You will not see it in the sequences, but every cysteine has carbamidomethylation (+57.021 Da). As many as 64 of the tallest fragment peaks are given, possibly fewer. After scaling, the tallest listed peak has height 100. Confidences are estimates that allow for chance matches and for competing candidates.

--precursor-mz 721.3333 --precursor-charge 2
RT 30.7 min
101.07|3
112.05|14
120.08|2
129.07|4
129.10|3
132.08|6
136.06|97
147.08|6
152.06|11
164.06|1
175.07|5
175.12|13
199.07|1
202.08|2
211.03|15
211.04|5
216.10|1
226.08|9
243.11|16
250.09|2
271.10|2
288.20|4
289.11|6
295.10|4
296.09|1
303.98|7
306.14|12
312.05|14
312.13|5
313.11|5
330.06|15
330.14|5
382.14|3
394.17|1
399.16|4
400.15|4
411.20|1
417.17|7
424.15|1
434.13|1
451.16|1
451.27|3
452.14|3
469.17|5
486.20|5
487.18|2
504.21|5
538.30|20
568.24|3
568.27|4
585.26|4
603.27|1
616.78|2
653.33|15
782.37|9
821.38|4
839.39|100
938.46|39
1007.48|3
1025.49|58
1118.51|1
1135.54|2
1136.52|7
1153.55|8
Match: SSNQSVGEDSYLR, 99%
Formula: C58H92N18O25
Calculated monoisotopic mass: 1440.6481 Da
Explained intensity: 60%
Bonds covered: 11 of 12
Species: Mus musculus
Precursor neutral mass: 1440.652 Da
Annotation: 175.12 (y1); 288.20 (y2); 451.27 (y3); 538.30 (y4); 653.33 (y5); 782.37 (y6); 839.39 (y7); 938.46 (y8); 1025.49 (y9); 1153.55 (y10); 175.07 (b2); 289.11 (b3); 417.17 (b4); 504.21 (b5); 603.27 (b6); 821.38 (y7-H2O); 1007.48 (y9-H2O); 1135.54 (y10-H2O); 1136.52 (y10-NH3); 568.27 (y10-H2O++); 271.10 (b3-H2O); 399.16 (b4-H2O); 400.15 (b4-NH3); 486.20 (b5-H2O); 487.18 (b5-NH3); 585.26 (b6-H2O); 147.08 (a2); 202.08 (internal SN); 216.10 (internal QS); 243.11 (internal NQ); 312.13 (internal SNQ-H2O); 330.14 (internal SNQ); 101.07 (immonium Q)

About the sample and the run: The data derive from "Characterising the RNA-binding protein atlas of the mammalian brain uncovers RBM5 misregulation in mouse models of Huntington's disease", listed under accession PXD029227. The origin of the sample is Mus musculus. Conditions of this sample: material: brain hemisphere dissociated cells; genotype: wild type (R6/2 littermate); treatment: UV cross-linked (254 nm); extract: oligo(dT) pull-down of RNA-bound peptides; method: Q Exactive HF, C18 nanoLC, DDA. The peptides come from proteins digested with trypsin. Fragmented using HCD.